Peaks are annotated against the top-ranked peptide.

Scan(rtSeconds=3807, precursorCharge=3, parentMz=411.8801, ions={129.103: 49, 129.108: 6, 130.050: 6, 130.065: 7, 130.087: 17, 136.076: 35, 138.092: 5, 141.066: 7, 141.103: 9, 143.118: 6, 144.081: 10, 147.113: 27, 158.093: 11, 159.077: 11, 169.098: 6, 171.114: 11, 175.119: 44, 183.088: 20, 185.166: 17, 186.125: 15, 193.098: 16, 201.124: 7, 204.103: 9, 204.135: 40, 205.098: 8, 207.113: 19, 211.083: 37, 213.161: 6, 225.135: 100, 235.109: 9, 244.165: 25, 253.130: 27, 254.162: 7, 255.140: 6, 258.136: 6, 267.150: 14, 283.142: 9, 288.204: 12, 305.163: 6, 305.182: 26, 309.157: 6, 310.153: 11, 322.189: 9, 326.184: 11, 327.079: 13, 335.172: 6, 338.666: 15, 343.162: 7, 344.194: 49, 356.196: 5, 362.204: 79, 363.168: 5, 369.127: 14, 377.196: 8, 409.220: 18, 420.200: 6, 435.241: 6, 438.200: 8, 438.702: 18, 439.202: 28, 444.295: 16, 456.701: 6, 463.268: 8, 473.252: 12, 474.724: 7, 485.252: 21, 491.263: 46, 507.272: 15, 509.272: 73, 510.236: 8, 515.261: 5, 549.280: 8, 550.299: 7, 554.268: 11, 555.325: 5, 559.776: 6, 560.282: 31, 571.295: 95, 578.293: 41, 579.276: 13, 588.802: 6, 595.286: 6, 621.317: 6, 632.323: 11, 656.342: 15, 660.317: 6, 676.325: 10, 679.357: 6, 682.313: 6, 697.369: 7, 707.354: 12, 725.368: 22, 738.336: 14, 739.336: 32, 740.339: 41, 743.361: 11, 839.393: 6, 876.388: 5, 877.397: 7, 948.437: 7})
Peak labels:
mz,ion
129.103,y1-18
130.087,y1-17
147.113,y1
169.098,b2-17
186.125,b2
204.135,y2
255.140,y5^2+
305.182,y3
326.184,b4-18
344.194,b4
362.204,y4
363.168,internal GTGF
439.202,internal GFSF
463.268,a5
473.252,b5-18
491.263,b5
509.272,y5
550.299,a6
560.282,b6-18
578.293,b6
656.342,y6
697.369,a7
707.354,b7-18
725.368,b7
Potential peptides:
- KGTGFSFFGTGK - 99%
Elemental formula: C58H84N14O16 | Theoretical neutral mass: 1232.6190 Da | Error: -0.4 ppm | Cleavages seen: 9 of 11 | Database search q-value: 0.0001 | Organism: Chlamydomonas reinhardtii | Observed mass: 1232.618 Da | Stretches of unproven order: K1-G2, T3-G4

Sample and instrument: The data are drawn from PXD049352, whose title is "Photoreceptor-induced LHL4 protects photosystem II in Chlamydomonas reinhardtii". Organism: Chlamydomonas reinhardtii. The digest was prepared with trypsin. Instrument of acquisition: Orbitrap Exploris 480.